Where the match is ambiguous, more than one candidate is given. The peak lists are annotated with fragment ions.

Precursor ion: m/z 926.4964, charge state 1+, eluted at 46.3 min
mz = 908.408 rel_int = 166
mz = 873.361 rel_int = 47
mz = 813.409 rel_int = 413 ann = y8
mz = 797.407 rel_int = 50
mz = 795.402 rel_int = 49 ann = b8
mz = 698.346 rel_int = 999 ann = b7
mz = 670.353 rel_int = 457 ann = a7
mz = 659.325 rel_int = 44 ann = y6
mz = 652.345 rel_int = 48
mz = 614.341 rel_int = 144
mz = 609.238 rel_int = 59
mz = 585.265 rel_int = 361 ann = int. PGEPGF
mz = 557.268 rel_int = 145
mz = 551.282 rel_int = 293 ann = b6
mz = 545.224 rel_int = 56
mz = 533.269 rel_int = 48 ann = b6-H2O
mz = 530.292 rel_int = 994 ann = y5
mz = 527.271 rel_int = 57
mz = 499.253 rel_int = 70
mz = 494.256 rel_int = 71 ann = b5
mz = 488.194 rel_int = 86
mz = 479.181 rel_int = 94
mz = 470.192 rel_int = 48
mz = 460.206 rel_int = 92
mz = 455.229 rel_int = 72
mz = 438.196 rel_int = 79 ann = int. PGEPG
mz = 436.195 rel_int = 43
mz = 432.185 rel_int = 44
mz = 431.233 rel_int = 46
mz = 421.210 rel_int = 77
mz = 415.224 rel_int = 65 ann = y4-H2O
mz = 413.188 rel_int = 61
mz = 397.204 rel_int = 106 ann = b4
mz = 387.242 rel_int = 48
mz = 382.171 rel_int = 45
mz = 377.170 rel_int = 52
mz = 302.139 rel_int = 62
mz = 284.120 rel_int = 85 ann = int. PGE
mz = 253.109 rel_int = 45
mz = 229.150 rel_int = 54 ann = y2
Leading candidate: IPGEPGFPL
Estimated probability: 99%
Modifications: none
Chemical formula: C45H67N9O12
Precursor mass error: -1.9 ppm
Explained intensity: 70%
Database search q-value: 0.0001
Protein match: Actin-related protein 2/3 complex subunit 3 (ARPC3, O15145)
Taxon: Homo sapiens
Order not fixed by the main ion series: P2-G3

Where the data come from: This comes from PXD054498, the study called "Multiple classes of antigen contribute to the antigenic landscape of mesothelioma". Organism(s): Homo sapiens. Sample conditions: material: pleural effusion cells; clinical group: epithelioid malignant pleural mesothelioma; extract: HLA class I peptides (W6/32 immunoprecipitation). No protease digestion was performed before the peptides were measured. For these measurements the instrument was Bruker Daltonics timsTOF series.